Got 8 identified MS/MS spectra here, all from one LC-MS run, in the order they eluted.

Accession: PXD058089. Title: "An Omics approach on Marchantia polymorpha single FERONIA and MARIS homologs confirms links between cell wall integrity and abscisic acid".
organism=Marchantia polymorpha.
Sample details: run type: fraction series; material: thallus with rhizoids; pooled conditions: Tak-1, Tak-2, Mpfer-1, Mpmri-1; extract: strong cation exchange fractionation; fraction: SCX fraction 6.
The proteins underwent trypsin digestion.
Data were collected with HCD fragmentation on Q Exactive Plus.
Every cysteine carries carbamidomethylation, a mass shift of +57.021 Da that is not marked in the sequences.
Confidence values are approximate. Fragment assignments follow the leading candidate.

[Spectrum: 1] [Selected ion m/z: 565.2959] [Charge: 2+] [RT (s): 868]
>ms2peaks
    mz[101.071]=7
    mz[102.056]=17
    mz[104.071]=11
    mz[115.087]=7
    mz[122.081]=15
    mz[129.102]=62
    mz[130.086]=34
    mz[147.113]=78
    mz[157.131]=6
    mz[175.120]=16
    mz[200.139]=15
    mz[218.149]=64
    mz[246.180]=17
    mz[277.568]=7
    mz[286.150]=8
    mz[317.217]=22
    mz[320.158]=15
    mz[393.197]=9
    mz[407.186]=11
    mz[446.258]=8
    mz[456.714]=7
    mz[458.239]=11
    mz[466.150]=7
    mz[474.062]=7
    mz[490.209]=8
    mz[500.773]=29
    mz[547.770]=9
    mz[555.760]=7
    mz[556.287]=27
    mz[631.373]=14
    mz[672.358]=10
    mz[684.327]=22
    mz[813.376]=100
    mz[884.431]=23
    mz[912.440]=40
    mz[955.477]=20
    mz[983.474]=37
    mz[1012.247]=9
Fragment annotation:
a1: 102.056
y1-H2O: 129.102
y1-NH3: 130.086
y1: 147.113
y2-H2O: 200.139
y2: 218.149
b2: 286.150
y3: 317.217
b7^2: 407.186
y4: 446.258
b4: 458.239
y9^2: 500.773
p-H2O^2: 556.287
y6: 672.358
b6: 684.327
b7: 813.376
b8: 912.440
a9: 955.477
b9: 983.474
First choice: ERATPEEVAK
Est. probability: 99%
Chemical formula: C47H80N14O18; Monoisotopic mass: 1128.5775 Da; Bonds covered: 7 of 9; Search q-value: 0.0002; Organism: Marchantia polymorpha; Measured neutral mass: 1128.577 Da

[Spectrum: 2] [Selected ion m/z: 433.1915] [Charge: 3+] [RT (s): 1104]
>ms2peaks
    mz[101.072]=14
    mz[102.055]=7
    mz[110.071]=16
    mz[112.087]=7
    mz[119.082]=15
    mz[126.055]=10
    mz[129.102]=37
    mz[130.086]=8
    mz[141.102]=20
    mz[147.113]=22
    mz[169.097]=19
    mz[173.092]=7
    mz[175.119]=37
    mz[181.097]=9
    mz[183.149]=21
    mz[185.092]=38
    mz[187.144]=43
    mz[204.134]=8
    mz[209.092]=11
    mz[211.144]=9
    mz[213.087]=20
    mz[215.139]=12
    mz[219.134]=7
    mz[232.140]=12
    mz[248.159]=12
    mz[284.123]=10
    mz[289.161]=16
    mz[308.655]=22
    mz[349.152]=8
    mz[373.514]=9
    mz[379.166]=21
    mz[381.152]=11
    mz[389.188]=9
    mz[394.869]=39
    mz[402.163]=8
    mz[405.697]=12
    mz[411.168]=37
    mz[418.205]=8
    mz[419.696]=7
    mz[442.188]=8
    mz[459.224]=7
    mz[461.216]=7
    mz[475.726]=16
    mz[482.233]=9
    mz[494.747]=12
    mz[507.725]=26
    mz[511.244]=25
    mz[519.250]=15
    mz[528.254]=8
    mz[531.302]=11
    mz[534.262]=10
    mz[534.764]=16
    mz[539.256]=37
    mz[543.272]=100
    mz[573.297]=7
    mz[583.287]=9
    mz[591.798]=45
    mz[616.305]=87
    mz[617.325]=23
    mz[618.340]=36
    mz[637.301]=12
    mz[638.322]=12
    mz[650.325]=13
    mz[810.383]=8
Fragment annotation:
immonium E: 102.055
immonium H: 110.071
immonium R-NH3: 112.087
y1: 175.119
a2: 185.092
b2: 213.087
b3: 284.123
y2: 289.161
y5^2: 308.655
b8-H2O^2: 381.152
y7^2: 405.697
y3: 418.205
y9-CH4SO^2: 475.726
y9^2: 507.725
y4: 519.250
y5: 616.305
y7: 810.383
First choice: DPAGM[Oxidation]GHPTENR
Est. probability: 99%
Chemical formula: C51H80N18O20S; Monoisotopic mass: 1296.5517 Da; Bonds covered: 8 of 11; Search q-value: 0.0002; Organism: Marchantia polymorpha; Measured neutral mass: 1296.553 Da

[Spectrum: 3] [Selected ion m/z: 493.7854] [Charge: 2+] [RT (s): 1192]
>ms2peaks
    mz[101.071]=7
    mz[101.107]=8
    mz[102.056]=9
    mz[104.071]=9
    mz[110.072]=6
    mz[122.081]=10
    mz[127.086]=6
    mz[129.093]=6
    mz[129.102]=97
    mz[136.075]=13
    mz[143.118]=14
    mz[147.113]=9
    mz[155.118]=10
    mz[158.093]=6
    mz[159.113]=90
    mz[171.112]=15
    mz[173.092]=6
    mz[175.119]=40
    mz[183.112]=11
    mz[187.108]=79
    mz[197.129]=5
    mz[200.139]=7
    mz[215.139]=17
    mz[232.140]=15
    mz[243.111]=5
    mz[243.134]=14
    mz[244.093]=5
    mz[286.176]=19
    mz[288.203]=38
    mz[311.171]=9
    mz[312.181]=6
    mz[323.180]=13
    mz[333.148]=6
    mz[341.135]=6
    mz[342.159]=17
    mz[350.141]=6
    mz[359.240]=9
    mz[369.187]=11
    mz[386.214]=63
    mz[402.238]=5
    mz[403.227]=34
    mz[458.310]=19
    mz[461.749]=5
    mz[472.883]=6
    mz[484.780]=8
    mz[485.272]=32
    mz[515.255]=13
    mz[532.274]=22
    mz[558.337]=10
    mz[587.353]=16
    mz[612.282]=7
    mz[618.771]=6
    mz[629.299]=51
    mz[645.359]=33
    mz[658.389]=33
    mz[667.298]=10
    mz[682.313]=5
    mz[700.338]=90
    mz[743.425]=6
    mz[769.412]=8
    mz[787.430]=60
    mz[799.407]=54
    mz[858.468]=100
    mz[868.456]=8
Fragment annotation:
a1: 101.107
immonium E: 102.056
y1-NH3: 158.093
y1: 175.119
b2-NH3: 183.112
b2: 200.139
y2: 288.203
b3-H2O: 311.171
y3: 359.240
y4: 458.310
p-H2O^2: 484.780
p-NH3^2: 485.272
y5: 587.353
y6: 658.389
y7-H2O: 769.412
y7: 787.430
y8: 858.468
First choice: KAEAEVAIR
Est. probability: 99%
Chemical formula: C42H75N13O14; Monoisotopic mass: 985.5556 Da; Bonds covered: 8 of 8; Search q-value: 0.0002; Organism: Marchantia polymorpha; Measured neutral mass: 985.556 Da
Probably mixed in: SVVANEPGGR (2+, m/z 493.26): b2 187.108, y2 232.140, b3 286.176, y4 386.214, y5 515.255, y6 629.299, y7 700.338, y8 799.407

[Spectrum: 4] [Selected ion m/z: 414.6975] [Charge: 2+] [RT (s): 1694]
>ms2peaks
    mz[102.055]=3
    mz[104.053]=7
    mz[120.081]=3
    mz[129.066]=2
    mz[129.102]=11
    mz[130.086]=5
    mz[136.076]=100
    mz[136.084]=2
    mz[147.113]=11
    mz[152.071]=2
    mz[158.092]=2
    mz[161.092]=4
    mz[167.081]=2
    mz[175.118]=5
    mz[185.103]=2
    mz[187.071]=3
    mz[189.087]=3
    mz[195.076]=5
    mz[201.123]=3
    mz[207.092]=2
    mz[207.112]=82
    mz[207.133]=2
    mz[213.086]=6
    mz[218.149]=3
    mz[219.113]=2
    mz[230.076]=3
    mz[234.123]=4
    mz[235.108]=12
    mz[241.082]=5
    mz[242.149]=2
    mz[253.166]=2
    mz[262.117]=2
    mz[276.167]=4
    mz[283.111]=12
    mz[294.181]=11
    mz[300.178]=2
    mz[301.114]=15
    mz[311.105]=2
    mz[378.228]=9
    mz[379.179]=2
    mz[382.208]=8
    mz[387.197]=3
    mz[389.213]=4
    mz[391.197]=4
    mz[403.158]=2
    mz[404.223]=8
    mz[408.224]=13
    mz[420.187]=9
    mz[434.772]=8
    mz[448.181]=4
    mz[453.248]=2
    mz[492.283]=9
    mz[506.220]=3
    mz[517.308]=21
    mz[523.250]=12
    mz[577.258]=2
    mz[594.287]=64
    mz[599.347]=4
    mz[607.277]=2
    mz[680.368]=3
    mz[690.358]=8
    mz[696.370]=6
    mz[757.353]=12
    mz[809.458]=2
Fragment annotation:
immonium F: 120.081
y1-H2O: 129.102
y1-NH3: 130.086
immonium Y: 136.076
y1: 147.113
internal-AD: 187.071
a2: 207.112
internal-DN: 230.076
internal-NF-CO: 234.123
b2: 235.108
internal-NF: 262.117
y2: 294.181
internal-ADN: 301.114
y6^2: 379.179
y3-NH3: 391.197
b4-H2O: 403.158
y3: 408.224
internal-ADNF: 448.181
y4-NH3: 506.220
y4: 523.250
y5-NH3: 577.258
y5: 594.287
y6: 757.353
First choice: AYADNFK
Est. probability: 99%
Chemical formula: C38H53N9O12; Monoisotopic mass: 827.3814 Da; Bonds covered: 6 of 6; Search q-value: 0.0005; Organism: Marchantia polymorpha; Measured neutral mass: 827.380 Da

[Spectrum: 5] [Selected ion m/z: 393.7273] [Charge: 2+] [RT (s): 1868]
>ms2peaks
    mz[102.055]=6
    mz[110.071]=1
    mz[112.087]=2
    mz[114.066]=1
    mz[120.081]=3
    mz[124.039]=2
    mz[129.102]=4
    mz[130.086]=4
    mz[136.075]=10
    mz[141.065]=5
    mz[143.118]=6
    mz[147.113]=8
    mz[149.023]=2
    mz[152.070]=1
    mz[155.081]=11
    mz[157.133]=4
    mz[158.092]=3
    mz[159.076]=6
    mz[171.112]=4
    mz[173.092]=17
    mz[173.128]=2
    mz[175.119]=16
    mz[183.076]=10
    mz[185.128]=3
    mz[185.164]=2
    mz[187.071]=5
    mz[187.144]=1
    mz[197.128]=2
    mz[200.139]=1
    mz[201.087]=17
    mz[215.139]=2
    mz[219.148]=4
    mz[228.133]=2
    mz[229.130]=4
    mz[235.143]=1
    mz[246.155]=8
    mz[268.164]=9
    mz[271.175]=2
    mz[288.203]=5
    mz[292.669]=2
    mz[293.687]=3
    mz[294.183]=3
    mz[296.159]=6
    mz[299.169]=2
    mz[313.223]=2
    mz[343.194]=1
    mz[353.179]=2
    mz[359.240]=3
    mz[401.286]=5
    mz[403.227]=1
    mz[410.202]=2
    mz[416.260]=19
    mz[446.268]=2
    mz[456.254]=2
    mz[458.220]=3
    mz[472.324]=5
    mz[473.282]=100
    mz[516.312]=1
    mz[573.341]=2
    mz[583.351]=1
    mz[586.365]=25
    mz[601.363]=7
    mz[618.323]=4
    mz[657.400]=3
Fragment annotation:
a1: 102.055
immonium R-NH3: 112.087
internal-IG-CO: 143.118
internal-AI-CO: 157.133
y1-NH3: 158.092
internal-IG: 171.112
a2: 173.092
y1: 175.119
b2-H2O: 183.076
internal-AI: 185.128
b2: 201.087
internal-IGG: 228.133
y2-NH3: 229.130
y2: 246.155
y6^2: 293.687
b3-H2O: 296.159
internal-AIGG: 299.169
b4-H2O: 353.179
y3: 359.240
b5-H2O: 410.202
y4: 416.260
y5-NH3: 456.254
y5: 473.282
y6: 586.365
y7: 657.400
First choice: EAIGGIAR
Est. probability: 99%
Chemical formula: C33H59N11O11; Monoisotopic mass: 785.4396 Da; Bonds covered: 7 of 7; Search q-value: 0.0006; Measured neutral mass: 785.440 Da

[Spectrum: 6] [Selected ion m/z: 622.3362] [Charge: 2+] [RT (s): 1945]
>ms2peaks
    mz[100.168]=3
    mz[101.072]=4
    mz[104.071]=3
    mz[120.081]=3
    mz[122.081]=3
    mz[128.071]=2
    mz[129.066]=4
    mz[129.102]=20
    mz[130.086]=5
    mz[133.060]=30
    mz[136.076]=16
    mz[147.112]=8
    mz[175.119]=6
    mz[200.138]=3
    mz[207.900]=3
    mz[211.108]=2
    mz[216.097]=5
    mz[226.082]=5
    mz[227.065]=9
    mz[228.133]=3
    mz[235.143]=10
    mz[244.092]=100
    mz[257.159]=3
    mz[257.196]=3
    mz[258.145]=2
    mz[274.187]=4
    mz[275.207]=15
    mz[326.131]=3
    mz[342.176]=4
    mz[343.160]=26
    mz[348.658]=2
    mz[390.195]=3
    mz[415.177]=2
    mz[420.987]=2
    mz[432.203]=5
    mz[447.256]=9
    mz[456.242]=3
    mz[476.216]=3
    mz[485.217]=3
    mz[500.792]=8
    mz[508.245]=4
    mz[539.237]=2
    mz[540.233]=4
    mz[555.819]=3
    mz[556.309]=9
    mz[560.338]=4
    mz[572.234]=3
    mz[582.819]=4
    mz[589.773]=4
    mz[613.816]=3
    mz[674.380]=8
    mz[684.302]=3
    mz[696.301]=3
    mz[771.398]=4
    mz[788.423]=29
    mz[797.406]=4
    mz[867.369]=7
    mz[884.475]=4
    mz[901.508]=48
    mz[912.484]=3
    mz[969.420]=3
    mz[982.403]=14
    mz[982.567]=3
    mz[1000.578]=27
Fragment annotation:
immonium Q: 101.072
y1-H2O: 129.102
y1-NH3: 130.086
y1: 147.112
internal-QV-CO: 200.138
a2: 216.097
b2-H2O: 226.082
b2-NH3: 227.065
internal-QV: 228.133
b2: 244.092
y2-H2O: 257.196
y2: 275.207
b3-NH3: 326.131
internal-LNN: 342.176
b3: 343.160
y4: 447.256
b4: 456.242
y9^2: 500.792
y10-H2O^2: 555.819
y10-NH3^2: 556.309
y5: 560.338
p-NH3^2: 613.816
y6: 674.380
y7-NH3: 771.398
y7: 788.423
b7: 797.406
y8-NH3: 884.475
y8: 901.508
y9-H2O: 982.567
y9: 1000.578
First choice: DQVLNNIGDKK
Est. probability: 99%
Chemical formula: C52H90N16O19; Monoisotopic mass: 1242.6568 Da; Bonds covered: 8 of 10; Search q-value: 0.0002; Measured neutral mass: 1242.658 Da

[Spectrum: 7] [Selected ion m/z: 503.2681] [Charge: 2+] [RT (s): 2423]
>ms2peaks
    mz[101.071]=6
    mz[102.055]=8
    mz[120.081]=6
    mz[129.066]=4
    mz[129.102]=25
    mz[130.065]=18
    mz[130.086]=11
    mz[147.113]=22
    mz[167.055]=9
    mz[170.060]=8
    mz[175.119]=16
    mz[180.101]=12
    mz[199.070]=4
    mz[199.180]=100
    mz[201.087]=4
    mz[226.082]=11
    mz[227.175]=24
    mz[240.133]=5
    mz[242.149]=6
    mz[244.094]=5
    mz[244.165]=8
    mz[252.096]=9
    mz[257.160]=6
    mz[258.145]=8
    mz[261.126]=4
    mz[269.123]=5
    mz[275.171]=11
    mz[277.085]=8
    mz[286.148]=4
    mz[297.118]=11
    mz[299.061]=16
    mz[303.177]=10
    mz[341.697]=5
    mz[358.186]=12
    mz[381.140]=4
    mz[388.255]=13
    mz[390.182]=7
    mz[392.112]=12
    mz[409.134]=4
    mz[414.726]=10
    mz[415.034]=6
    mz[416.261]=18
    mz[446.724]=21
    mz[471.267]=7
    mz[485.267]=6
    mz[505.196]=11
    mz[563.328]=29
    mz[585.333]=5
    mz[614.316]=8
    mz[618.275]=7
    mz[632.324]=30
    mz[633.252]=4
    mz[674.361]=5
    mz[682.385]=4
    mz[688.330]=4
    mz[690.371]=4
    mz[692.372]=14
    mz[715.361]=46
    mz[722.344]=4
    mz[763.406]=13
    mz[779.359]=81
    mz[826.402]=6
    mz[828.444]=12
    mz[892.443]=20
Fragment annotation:
immonium Q: 101.071
immonium E: 102.055
y1-H2O: 129.102
y1-NH3: 130.086
y1: 147.113
a2: 199.180
b2: 227.175
internal-LQ: 242.149
y2-H2O: 257.160
y2-NH3: 258.145
internal-LM[Oxidation]: 261.126
y2: 275.171
internal-M[Oxidation]E: 277.085
y6-CH4SO^2: 358.186
y3: 388.255
y6^2: 390.182
internal-M[Oxidation]ED: 392.112
y7-CH4SO^2: 414.726
y7^2: 446.724
p-CH4SO^2: 471.267
y4-H2O: 485.267
internal-LM[Oxidation]ED: 505.196
y5-H2O: 614.316
b5: 618.275
y5: 632.324
y6-CH4SO: 715.361
y6: 779.359
y7-CH4SO: 828.444
y7: 892.443
First choice: LLM[Oxidation]EDLQK
Est. probability: 99%
Chemical formula: C43H76N10O15S; Monoisotopic mass: 1004.5212 Da; Bonds covered: 6 of 7; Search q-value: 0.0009; Organism: Marchantia polymorpha; Measured neutral mass: 1004.522 Da

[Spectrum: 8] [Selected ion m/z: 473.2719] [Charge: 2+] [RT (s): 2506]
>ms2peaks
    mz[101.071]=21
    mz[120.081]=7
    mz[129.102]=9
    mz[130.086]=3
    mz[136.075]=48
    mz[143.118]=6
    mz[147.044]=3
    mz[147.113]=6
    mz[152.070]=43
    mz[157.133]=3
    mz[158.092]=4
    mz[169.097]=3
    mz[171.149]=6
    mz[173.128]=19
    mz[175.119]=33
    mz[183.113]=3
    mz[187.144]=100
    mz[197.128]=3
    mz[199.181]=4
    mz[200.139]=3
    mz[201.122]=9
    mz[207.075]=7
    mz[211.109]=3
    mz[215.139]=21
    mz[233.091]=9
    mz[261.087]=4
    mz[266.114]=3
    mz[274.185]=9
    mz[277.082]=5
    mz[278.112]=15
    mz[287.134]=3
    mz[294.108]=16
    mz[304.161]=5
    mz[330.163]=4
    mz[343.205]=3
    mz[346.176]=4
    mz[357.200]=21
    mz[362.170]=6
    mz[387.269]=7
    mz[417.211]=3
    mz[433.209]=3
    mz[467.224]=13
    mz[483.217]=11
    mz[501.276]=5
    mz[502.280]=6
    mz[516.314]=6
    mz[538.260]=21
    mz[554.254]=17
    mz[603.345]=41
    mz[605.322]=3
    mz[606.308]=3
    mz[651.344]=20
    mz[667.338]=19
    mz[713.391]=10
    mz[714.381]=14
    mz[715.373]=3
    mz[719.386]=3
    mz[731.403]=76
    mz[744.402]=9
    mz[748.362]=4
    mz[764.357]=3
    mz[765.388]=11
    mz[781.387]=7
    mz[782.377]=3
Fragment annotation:
immonium Q: 101.071
y1-NH3: 158.092
y1: 175.119
a2: 187.144
b2-H2O: 197.128
b2: 215.139
y2: 274.185
internal-SEI: 330.163
y6-H2O^2: 357.200
y3: 387.269
y4: 516.314
y5: 603.345
y6-H2O: 713.391
y6-NH3: 714.381
y6: 731.403
First choice: TLQSEIVR
Est. probability: 99%
Chemical formula: C40H72N12O14; Monoisotopic mass: 944.5291 Da; Bonds covered: 6 of 7; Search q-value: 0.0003; Organism: Marchantia polymorpha; Measured neutral mass: 944.529 Da